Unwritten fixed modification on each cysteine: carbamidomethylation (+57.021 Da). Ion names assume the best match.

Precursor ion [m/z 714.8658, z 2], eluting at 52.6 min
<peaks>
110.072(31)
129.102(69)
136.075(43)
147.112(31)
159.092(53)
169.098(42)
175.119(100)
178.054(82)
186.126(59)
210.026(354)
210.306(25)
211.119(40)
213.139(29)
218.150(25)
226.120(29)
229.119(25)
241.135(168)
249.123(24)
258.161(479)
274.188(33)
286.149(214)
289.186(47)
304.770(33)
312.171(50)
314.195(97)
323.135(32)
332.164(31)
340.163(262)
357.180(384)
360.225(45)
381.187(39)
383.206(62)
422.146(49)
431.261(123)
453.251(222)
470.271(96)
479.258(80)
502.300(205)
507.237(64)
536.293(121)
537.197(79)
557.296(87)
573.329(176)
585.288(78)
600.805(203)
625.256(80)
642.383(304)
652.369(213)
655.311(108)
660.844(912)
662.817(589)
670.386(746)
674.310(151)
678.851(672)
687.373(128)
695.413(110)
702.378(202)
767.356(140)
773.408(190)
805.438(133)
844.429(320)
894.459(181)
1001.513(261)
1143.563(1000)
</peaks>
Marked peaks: y1-H2O (129.10); y1 (147.11); imm(W) (159.09); y2 (218.15); a2 (258.16); y3 (289.19); y4 (360.23); y5 (431.26); y6 (502.30); y7 (573.33); y8 (702.38); y9 (773.41); y11 (1001.51); y13 (1143.56)
Candidate: WVAANNAEAAAAAAK
Certainty: 99%
Alternative assignments: none
Modified residues: none | Elemental formula: C62H97N19O20 | Calculated mass: 1427.7157 Da | Mass error: +0.9 ppm | Backbone bonds with an ion: 11 of 14 | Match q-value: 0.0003 | Protein's organism: Chlamydomonas reinhardtii | Measured neutral mass: 1427.717 Da | Order taken from the database: W1-V2

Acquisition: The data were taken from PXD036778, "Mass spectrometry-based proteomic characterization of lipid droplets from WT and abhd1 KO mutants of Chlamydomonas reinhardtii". Sample source (organism): Chlamydomonas reinhardtii. Conditions of this sample: material: isolated lipid droplets; treatment: nitrogen starvation; genotype: wild type. Protein digestion was performed with trypsin. These spectra were measured on Q Exactive HF.